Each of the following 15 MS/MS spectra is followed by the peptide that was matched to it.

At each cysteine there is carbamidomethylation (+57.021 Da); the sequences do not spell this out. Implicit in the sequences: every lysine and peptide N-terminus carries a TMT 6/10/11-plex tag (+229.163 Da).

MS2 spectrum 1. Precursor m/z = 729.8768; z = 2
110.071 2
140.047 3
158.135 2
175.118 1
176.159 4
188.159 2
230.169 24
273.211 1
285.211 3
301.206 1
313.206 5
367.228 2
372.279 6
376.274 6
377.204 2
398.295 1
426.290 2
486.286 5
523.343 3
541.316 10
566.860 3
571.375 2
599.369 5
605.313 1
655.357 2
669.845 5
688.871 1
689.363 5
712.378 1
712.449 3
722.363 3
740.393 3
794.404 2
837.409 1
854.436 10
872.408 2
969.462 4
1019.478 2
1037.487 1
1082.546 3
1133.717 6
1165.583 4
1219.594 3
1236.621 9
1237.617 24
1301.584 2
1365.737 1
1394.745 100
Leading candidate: M(+15.99)IDNGCFK
P(correct): 0.90
Explained peaks: 230.169 intact tag | 376.274 y1 | 377.204 b1 | 426.290 b2-CH4SO | 523.343 y2 | 541.316 b3-CH4SO | 605.313 b3 | 655.357 b4-CH4SO | 712.378 b5-CH4SO | 740.393 y4 | 837.409 y5-NH3 | 854.436 y5 | 872.408 b6-CH4SO | 969.462 y6 | 1019.478 b7-CH4SO | 1082.546 y7

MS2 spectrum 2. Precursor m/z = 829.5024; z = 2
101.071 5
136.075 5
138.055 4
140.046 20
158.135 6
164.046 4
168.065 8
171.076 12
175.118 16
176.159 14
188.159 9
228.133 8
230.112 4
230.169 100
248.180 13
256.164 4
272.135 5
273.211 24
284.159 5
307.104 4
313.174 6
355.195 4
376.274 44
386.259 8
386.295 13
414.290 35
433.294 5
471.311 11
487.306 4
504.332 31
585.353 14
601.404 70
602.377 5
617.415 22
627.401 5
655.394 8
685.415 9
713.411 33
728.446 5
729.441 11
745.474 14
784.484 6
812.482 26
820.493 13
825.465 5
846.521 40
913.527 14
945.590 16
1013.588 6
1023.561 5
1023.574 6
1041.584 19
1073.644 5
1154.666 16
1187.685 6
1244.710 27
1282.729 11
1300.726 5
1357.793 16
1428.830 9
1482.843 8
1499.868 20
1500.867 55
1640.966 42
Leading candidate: AIGNQVTQLQK
P(correct): 0.99
Explained peaks: 101.071 immonium Q | 228.133 int. QV | 230.112 int. TQ | 230.169 intact tag | 273.211 a1 | 376.274 y1 | 386.295 a2 | 414.290 b2 | 471.311 b3 | 487.306 y2-NH3 | 504.332 y2 | 585.353 b4 | 617.415 y3 | 685.415 a5 | 713.411 b5 | 728.446 y4-NH3 | 745.474 y4 | 784.484 a6 | 812.482 b6 | 820.493 prec-H2O^2 | 846.521 y5 | 913.527 b7 | 945.590 y6 | 1013.588 a8 | 1023.574 b8-H2O | 1041.584 b8 | 1073.644 y7 | 1154.666 b9 | 1187.685 y8 | 1244.710 y9 | 1282.729 b10 | 1357.793 y10

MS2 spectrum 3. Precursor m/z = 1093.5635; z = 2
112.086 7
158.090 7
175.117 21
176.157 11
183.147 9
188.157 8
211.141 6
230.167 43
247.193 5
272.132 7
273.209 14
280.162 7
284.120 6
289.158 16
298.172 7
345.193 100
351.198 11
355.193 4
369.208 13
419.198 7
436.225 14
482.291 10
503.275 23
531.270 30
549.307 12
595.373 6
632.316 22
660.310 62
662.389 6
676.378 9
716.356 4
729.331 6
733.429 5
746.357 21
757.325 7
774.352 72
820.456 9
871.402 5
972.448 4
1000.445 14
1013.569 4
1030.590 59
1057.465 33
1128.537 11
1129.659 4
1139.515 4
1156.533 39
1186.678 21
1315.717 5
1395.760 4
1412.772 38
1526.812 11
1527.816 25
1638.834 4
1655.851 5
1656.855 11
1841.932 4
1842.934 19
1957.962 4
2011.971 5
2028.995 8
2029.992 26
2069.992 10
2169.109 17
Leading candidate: DWENPEGVPISAILFGGR
P(correct): 0.90
Explained peaks: 112.086 immonium R-NH3 | 158.090 y1-NH3 | 175.117 y1 | 183.147 int. PI-CO | 211.141 int. PI | 230.167 intact tag | 272.132 y3-NH3 | 280.162 int. PIS-H2O | 284.120 int. PEG | 289.158 y3 | 298.172 int. PIS | 345.193 b1 | 369.208 int. PISA | 419.198 y4-NH3 | 436.225 y4 | 482.291 int. PISAI | 503.275 a2 | 531.270 b2 | 549.307 y5 | 595.373 int. PISAIL | 632.316 a3 | 660.310 b3 | 662.389 y6 | 733.429 y7 | 746.357 a4 | 757.325 b4-NH3 | 774.352 b4 | 820.456 y8 | 871.402 b5 | 972.448 a6 | 1000.445 b6 | 1013.569 y10-NH3 | 1030.590 y10 | 1057.465 b7 | 1128.537 a8 | 1129.659 y11 | 1139.515 b8-NH3 | 1156.533 b8 | 1186.678 y12 | 1315.717 y13 | 1412.772 y14 | 1526.812 y15 | 1638.834 y16-NH3 | 1655.851 y16 | 1841.932 y17

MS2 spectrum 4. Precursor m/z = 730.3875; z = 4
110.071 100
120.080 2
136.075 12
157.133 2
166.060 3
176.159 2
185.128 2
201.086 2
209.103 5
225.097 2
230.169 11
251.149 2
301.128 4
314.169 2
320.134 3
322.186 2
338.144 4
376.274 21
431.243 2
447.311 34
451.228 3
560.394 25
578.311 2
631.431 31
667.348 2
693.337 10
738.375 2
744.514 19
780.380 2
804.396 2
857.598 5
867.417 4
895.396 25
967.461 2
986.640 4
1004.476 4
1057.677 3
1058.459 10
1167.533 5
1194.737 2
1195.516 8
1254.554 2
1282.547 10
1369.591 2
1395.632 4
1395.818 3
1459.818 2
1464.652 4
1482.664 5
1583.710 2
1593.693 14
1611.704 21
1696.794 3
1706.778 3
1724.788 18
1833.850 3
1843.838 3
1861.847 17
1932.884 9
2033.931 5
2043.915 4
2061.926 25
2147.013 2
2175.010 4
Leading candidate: SGGFDSDYHSLSEIHAEILALAK
P(correct): 0.99
Explained peaks: 110.071 immonium H | 120.080 immonium F | 136.075 immonium Y | 157.133 int. LA-CO | 185.128 int. LA | 201.086 int. AE | 209.103 int. HA | 225.097 int. HS | 230.169 intact tag | 251.149 int. IH | 301.128 int. YH | 314.169 int. AEI | 320.134 int. HAE-H2O | 322.186 int. IHA | 338.144 int. HAE | 376.274 y1 | 431.243 b3 | 447.311 y2 | 451.228 int. EIHA | 560.394 y3 | 578.311 b4 | 631.431 y4 | 693.337 b5 | 744.514 y5 | 857.598 y6 | 895.396 b7 | 986.640 y7 | 1057.677 y8 | 1058.459 b8 | 1194.737 y9 | 1195.516 b9 | 1254.554 a10 | 1282.547 b10 | 1395.632 b11 | 1464.652 b12-H2O | 1482.664 b12 | 1583.710 a13 | 1593.693 b13-H2O | 1611.704 b13 | 1696.794 a14 | 1706.778 b14-H2O | 1724.788 b14 | 1833.850 a15 | 1843.838 b15-H2O | 1861.847 b15 | 1932.884 b16 | 2033.931 a17 | 2043.915 b17-H2O | 2061.926 b17 | 2147.013 a18 | 2175.010 b18

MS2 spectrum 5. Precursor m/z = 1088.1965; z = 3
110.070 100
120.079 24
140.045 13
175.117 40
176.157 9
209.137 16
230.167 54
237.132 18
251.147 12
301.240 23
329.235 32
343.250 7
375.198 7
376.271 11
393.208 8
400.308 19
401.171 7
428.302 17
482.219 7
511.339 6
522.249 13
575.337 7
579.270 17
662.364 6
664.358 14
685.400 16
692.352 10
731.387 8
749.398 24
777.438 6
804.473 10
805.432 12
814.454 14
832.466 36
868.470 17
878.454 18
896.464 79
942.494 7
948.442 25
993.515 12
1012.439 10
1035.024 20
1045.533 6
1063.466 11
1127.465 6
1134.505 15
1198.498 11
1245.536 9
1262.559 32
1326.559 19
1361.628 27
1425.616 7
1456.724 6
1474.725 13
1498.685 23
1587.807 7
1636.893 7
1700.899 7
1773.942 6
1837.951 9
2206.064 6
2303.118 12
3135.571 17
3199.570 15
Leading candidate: VVM(+15.99)SSFPPPTEGLLHVQADTQAFM(+15.99)QDR
P(correct): 0.99
Explained peaks: 110.070 immonium H | 120.079 immonium F | 175.117 y1 | 209.137 int. HV-CO | 230.167 intact tag | 237.132 int. HV | 251.147 int. LH | 301.240 a1 | 329.235 b1 | 393.208 int. PPPT | 400.308 a2 | 401.171 y3-NH3 | 428.302 b2 | 482.219 int. PPTEG | 511.339 b3-CH4SO | 522.249 int. PPPTE | 575.337 b3 | 579.270 int. PPPTEG | 662.364 b4 | 685.400 b5-CH4SO | 731.387 b5-H2O | 749.398 b5 | 832.466 b6-CH4SO | 868.470 a6 | 878.454 b6-H2O | 896.464 b6 | 948.442 y8-CH4SO | 993.515 b7 | 1012.439 y8 | 1063.466 y9-CH4SO | 1127.465 y9 | 1134.505 y10-CH4SO | 1198.498 y10 | 1262.559 y11-CH4SO | 1326.559 y11 | 1361.628 y12-CH4SO | 1425.616 y12 | 1456.724 b12-H2O | 1474.725 b12 | 1498.685 y13-CH4SO | 1587.807 b13 | 1636.893 b14-CH4SO | 1700.899 b14 | 1773.942 b15-CH4SO | 1837.951 b15 | 2206.064 y20-CH4SO | 2303.118 y21-CH4SO

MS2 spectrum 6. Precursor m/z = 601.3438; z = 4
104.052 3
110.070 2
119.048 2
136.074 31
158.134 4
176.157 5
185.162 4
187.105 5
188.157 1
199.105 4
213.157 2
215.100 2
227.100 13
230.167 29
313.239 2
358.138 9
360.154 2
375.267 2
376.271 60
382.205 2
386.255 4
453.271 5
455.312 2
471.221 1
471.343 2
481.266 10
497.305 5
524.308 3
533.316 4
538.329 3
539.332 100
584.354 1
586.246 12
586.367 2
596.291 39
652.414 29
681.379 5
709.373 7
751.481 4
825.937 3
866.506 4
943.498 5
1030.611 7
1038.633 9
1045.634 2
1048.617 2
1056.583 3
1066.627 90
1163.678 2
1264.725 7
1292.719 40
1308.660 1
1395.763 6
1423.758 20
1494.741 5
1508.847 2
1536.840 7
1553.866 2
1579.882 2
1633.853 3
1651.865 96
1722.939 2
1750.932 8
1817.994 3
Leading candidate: NHDIKPEMLDVLYK
P(correct): 0.99
Explained peaks: 104.052 immonium M | 110.070 immonium H | 136.074 immonium Y | 185.162 int. VL-CO | 187.105 int. DV-CO | 199.105 int. PE-CO | 213.157 int. VL | 215.100 int. DV | 227.100 int. PE | 230.167 intact tag | 358.138 int. PEM | 360.154 int. MLD | 376.271 y1 | 453.271 a2 | 455.312 int. KP | 471.221 int. PEML | 471.343 int. IK | 481.266 b2 | 539.332 y2 | 584.354 int. KPE | 586.246 int. PEMLD | 586.367 int. DIK | 596.291 b3 | 652.414 y3 | 681.379 a4 | 709.373 b4 | 751.481 y4 | 866.506 y5 | 1038.633 a5 | 1048.617 b5-H2O | 1066.627 b5 | 1163.678 b6 | 1264.725 a7 | 1292.719 b7 | 1395.763 a8 | 1423.758 b8 | 1508.847 a9 | 1536.840 b9 | 1633.853 b10-H2O | 1651.865 b10 | 1722.939 a11 | 1750.932 b11

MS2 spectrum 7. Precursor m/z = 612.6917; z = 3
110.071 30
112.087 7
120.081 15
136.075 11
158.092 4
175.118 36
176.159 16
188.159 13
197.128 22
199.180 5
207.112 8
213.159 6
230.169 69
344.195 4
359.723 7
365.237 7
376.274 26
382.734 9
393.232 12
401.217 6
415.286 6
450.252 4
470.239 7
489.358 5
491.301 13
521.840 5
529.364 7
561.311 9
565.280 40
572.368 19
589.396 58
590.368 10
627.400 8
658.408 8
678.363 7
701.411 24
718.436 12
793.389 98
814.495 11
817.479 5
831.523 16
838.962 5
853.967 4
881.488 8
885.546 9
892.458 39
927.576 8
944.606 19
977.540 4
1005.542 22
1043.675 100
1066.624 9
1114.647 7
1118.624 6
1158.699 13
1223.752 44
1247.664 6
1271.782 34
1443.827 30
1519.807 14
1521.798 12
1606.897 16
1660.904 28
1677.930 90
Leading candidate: YGDLDVLIEGKR
P(correct): 0.99
Explained peaks: 112.087 immonium R-NH3 | 136.075 immonium Y | 158.092 y1-NH3 | 175.118 y1 | 213.159 int. VL | 230.169 intact tag | 359.723 y4^2 | 365.237 a1 | 393.232 b1 | 415.286 int. GK | 450.252 b2 | 565.280 b3 | 572.368 y3-NH3 | 589.396 y3 | 678.363 b4 | 701.411 y4-NH3 | 718.436 y4 | 793.389 b5 | 814.495 y5-NH3 | 831.523 y5 | 892.458 b6 | 927.576 y6-NH3 | 944.606 y6 | 977.540 a7 | 1005.542 b7 | 1043.675 y7 | 1118.624 b8 | 1158.699 y8 | 1247.664 b9 | 1271.782 y9 | 1443.827 y11

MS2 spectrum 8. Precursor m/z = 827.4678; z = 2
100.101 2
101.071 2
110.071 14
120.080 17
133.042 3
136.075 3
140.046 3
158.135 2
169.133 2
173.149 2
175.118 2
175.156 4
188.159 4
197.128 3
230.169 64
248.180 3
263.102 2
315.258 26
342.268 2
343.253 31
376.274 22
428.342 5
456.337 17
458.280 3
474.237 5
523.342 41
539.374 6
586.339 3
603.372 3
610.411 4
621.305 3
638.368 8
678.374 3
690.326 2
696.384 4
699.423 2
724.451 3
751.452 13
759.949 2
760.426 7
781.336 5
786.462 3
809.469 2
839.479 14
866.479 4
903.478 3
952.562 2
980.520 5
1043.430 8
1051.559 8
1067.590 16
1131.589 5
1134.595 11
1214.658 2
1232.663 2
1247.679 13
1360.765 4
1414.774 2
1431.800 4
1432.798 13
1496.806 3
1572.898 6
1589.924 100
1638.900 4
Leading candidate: ILM(+15.99)ANDIDFK
P(correct): 0.99
Explained peaks: 120.080 immonium F | 230.169 intact tag | 315.258 a1 | 343.253 b1 | 376.274 y1 | 428.342 a2 | 456.337 b2 | 523.342 y2 | 539.374 b3-CH4SO | 603.372 b3 | 610.411 b4-CH4SO | 638.368 y3 | 724.451 b5-CH4SO | 751.452 y4 | 839.479 b6-CH4SO | 866.479 y5 | 903.478 b6 | 952.562 b7-CH4SO | 980.520 y6 | 1051.559 y7 | 1067.590 b8-CH4SO | 1131.589 b8 | 1134.595 y8-CH4SO | 1214.658 b9-CH4SO | 1247.679 y9-CH4SO

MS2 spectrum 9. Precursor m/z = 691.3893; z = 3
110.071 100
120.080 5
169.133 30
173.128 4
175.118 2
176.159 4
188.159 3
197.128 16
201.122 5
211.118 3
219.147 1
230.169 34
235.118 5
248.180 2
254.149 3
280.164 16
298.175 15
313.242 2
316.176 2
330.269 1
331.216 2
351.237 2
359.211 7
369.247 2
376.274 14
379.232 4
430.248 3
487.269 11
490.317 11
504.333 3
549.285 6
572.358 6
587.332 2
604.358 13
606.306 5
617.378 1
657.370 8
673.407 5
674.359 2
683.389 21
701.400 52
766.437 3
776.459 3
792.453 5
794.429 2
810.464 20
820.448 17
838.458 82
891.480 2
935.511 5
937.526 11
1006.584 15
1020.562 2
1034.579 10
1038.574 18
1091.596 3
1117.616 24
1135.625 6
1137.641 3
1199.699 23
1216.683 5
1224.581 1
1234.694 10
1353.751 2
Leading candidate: EAGLTHPVTVFSNNK
P(correct): 0.99
Explained peaks: 110.071 immonium H | 120.080 immonium F | 169.133 int. PV-CO | 173.128 int. VT-CO | 197.128 int. PV | 201.122 int. VT | 230.169 intact tag | 235.118 int. HP | 280.164 int. PVT-H2O | 298.175 int. PVT | 331.216 a1 | 359.211 b1 | 376.274 y1 | 430.248 b2 | 487.269 b3 | 490.317 y2 | 587.332 y3-NH3 | 604.358 y3 | 673.407 a5 | 674.359 y4-NH3 | 683.389 b5-H2O | 701.400 b5 | 810.464 a6 | 820.448 b6-H2O | 838.458 b6 | 935.511 b7 | 937.526 y6 | 1006.584 a8 | 1020.562 y7-H2O | 1034.579 b8 | 1038.574 y7 | 1117.616 b9-H2O | 1135.625 b9 | 1137.641 y8 | 1216.683 b10-H2O | 1234.694 b10 | 1353.751 y10-H2O

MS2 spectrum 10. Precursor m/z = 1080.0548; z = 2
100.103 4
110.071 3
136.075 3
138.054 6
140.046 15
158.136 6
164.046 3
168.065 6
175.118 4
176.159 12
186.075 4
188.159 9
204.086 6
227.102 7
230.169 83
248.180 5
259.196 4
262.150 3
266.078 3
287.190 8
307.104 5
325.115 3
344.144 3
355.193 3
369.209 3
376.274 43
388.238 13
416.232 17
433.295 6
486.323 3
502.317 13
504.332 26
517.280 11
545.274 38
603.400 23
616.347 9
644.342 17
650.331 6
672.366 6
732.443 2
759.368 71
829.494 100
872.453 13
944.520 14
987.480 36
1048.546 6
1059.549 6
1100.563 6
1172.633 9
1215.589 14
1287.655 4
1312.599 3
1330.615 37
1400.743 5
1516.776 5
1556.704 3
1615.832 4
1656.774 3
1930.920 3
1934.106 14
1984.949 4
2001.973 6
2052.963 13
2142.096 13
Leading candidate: GEEVDIDIDDPEVQK
P(correct): 0.99
Explained peaks: 227.102 int. PE | 230.169 intact tag | 259.196 a1 | 287.190 b1 | 344.144 int. EVD | 376.274 y1 | 388.238 a2 | 416.232 b2 | 486.323 y2-H2O | 504.332 y2 | 517.280 a3 | 545.274 b3 | 603.400 y3 | 616.347 a4 | 644.342 b4 | 732.443 y4 | 759.368 b5 | 829.494 y5 | 872.453 b6 | 944.520 y6 | 987.480 b7 | 1059.549 y7 | 1100.563 b8 | 1172.633 y8 | 1215.589 b9 | 1287.655 y9 | 1312.599 b10-H2O | 1330.615 b10 | 1400.743 y10 | 1556.704 b12

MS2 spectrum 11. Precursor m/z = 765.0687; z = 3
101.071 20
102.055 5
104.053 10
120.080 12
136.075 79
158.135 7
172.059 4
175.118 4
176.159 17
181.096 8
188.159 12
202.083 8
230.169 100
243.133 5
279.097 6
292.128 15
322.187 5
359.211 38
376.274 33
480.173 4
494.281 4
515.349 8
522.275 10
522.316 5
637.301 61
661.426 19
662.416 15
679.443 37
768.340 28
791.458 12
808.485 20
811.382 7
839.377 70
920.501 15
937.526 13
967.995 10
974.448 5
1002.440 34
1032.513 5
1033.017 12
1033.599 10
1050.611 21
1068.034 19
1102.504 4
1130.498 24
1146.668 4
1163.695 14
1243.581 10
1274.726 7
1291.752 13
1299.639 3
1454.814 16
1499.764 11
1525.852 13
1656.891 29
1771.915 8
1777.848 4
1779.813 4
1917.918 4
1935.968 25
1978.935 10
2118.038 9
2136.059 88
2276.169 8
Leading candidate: EYDMAYQILEEFRK
P(correct): 0.99
Explained peaks: 101.071 immonium Q | 102.055 immonium E | 104.053 immonium M | 120.080 immonium F | 136.075 immonium Y | 230.169 intact tag | 243.133 int. LE | 279.097 int. YD | 292.128 int. YQ | 359.211 b1 | 376.274 y1 | 494.281 a2 | 515.349 y2-NH3 | 522.275 b2 | 637.301 b3 | 662.416 y3-NH3 | 679.443 y3 | 768.340 b4 | 791.458 y4-NH3 | 808.485 y4 | 811.382 a5 | 839.377 b5 | 920.501 y5-NH3 | 937.526 y5 | 967.995 y13^2 | 974.448 a6 | 1002.440 b6 | 1050.611 y6 | 1102.504 a7 | 1130.498 b7 | 1146.668 y7-NH3 | 1163.695 y7 | 1243.581 b8 | 1274.726 y8-NH3 | 1291.752 y8 | 1454.814 y9 | 1525.852 y10 | 1656.891 y11 | 1771.915 y12 | 1917.918 b13

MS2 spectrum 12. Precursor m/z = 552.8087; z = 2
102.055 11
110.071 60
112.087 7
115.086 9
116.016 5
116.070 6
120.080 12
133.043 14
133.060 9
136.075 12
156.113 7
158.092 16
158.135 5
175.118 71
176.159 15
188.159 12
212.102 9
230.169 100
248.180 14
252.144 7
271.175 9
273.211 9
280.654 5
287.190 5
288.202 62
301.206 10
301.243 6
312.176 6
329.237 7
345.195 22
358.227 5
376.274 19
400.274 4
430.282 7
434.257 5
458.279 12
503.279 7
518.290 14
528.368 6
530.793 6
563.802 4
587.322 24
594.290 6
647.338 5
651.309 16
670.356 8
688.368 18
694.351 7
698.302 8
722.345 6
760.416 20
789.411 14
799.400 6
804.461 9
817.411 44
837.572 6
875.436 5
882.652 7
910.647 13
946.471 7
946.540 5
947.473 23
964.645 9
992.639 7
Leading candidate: DIETELR
P(correct): 0.98
Explained peaks: 102.055 immonium E | 112.087 immonium R-NH3 | 158.092 y1-NH3 | 175.118 y1 | 230.169 intact tag | 271.175 y2-NH3 | 288.202 y2 | 345.195 b1 | 430.282 a2 | 458.279 b2 | 518.290 y4 | 587.322 b3 | 647.338 y5 | 670.356 b4-H2O | 688.368 b4 | 760.416 y6 | 789.411 a5 | 799.400 b5-H2O | 817.411 b5

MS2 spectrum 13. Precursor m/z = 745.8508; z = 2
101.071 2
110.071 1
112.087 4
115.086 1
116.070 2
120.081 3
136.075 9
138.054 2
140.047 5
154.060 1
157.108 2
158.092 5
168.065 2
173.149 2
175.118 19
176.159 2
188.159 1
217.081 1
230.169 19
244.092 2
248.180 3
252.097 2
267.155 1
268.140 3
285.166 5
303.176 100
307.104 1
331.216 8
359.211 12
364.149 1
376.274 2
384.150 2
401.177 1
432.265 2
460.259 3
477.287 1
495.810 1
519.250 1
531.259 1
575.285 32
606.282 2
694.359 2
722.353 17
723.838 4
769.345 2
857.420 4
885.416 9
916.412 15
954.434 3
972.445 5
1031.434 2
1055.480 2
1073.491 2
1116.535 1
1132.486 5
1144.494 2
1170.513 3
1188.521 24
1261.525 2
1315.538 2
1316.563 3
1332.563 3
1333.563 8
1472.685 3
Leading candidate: ETDFYSTDQR
P(correct): 0.99
Explained peaks: 101.071 immonium Q | 112.087 immonium R-NH3 | 120.081 immonium F | 136.075 immonium Y | 157.108 y1-H2O | 158.092 y1-NH3 | 175.118 y1 | 217.081 int. TD | 230.169 intact tag | 244.092 int. DQ | 285.166 y2-H2O | 303.176 y2 | 331.216 a1 | 359.211 b1 | 364.149 int. TDF | 401.177 y3-NH3 | 432.265 a2 | 460.259 b2 | 519.250 y4 | 575.285 b3 | 606.282 y5 | 694.359 a4 | 722.353 b4 | 769.345 y6 | 857.420 a5 | 885.416 b5 | 916.412 y7 | 954.434 b6-H2O | 972.445 b6 | 1031.434 y8 | 1055.480 b7-H2O | 1073.491 b7 | 1132.486 y9 | 1170.513 b8-H2O | 1188.521 b8

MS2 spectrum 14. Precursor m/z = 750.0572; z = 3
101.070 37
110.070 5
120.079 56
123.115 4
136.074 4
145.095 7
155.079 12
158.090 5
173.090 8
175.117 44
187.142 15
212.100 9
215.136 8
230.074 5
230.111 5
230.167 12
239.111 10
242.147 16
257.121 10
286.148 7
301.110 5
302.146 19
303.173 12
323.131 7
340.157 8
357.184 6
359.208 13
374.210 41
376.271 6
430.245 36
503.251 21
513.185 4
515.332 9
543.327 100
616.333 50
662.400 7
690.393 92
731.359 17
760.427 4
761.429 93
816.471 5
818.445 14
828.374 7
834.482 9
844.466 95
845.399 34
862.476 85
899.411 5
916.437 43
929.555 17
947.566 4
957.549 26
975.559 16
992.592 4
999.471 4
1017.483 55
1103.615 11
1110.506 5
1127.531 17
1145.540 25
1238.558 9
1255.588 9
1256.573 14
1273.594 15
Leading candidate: EAIFATLQQTANDLEAQR
P(correct): 0.99
Explained peaks: 101.070 immonium Q | 120.079 immonium F | 145.095 int. AT-CO | 155.079 int. AT-H2O | 158.090 y1-NH3 | 173.090 int. AT | 175.117 y1 | 187.142 int. TL-CO | 212.100 int. QT-H2O | 215.136 int. TL | 230.074 int. ND | 230.111 int. QT | 230.167 intact tag | 242.147 int. LQ | 257.121 int. QQ | 286.148 y2-NH3 | 301.110 int. AND | 303.173 y2 | 357.184 y3-NH3 | 359.208 b1 | 374.210 y3 | 430.245 b2 | 503.251 y4 | 515.332 a3 | 543.327 b3 | 616.333 y5 | 662.400 a4 | 690.393 b4 | 731.359 y6 | 761.429 b5 | 828.374 y7-NH3 | 834.482 a6 | 844.466 b6-H2O | 845.399 y7 | 862.476 b6 | 899.411 y8-NH3 | 916.437 y8 | 947.566 a7 | 957.549 b7-H2O | 975.559 b7 | 999.471 y9-H2O | 1017.483 y9 | 1103.615 b8 | 1127.531 y10-H2O | 1145.540 y10 | 1255.588 y11-H2O | 1256.573 y11-NH3 | 1273.594 y11

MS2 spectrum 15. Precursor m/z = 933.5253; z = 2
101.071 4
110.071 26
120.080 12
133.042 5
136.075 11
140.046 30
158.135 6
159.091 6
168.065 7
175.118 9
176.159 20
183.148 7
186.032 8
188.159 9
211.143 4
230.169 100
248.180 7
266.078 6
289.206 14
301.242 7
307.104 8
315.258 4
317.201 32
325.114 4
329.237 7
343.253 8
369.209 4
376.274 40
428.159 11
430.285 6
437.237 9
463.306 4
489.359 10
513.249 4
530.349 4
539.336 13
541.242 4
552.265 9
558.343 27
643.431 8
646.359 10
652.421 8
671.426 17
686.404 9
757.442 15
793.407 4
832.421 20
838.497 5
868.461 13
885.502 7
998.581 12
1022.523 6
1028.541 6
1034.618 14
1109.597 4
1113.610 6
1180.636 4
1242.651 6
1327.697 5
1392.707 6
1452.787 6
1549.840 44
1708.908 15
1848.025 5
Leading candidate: SPPIEDLQAFYK
P(correct): 0.99
Explained peaks: 101.071 immonium Q | 120.080 immonium F | 136.075 immonium Y | 230.169 intact tag | 289.206 a1 | 317.201 b1 | 376.274 y1 | 437.237 int. PPIE | 539.336 y2 | 552.265 int. PPIED | 686.404 y3 | 757.442 y4 | 868.461 b6 | 885.502 y5 | 998.581 y6 | 1109.597 b8 | 1113.610 y7 | 1180.636 b9 | 1242.651 y8 | 1327.697 b10 | 1452.787 y10 | 1549.840 y11

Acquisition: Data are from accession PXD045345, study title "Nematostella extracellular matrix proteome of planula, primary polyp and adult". Organism of origin: Nematostella vectensis. Digestion was done with trypsin. What were the spectra measured on? Q Exactive.